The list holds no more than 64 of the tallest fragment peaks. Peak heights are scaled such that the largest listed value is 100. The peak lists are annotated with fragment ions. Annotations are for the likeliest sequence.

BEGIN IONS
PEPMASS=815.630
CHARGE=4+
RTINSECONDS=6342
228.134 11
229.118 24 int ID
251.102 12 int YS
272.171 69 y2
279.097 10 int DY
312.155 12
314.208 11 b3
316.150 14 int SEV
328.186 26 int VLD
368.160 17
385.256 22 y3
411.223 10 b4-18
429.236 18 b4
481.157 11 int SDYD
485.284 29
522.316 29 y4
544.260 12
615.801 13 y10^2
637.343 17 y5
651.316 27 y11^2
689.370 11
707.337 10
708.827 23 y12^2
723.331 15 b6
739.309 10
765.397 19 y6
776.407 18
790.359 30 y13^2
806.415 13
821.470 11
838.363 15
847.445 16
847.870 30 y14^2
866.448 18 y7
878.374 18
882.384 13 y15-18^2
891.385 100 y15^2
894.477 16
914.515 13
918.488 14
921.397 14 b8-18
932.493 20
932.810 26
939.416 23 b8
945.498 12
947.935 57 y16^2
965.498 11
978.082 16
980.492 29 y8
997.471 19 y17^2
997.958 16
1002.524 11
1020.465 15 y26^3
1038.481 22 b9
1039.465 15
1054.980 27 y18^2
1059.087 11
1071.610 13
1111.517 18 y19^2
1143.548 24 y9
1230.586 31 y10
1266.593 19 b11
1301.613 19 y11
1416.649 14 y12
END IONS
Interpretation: SLIDMYSEVLDVLSDYDASYNTQDHLPR
How sure: almost certain
Mods: none
Intensity explained: 69%
From protein: Dynamin-like GTPase OPA1, mitochondrial (OPA1, O60313)
Location: 263-290
Protein's organism: Homo sapiens
Measured neutral mass: 3258.491 Da

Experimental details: The sample was sourced from Homo sapiens. Conditions of this sample: strain: HEK293; material: cell lysate; extract: GFP-Trap affinity pull-down. Peptides were produced with trypsin as the protease. Instrument: Q Exactive HF-X (fragmentation by HCD).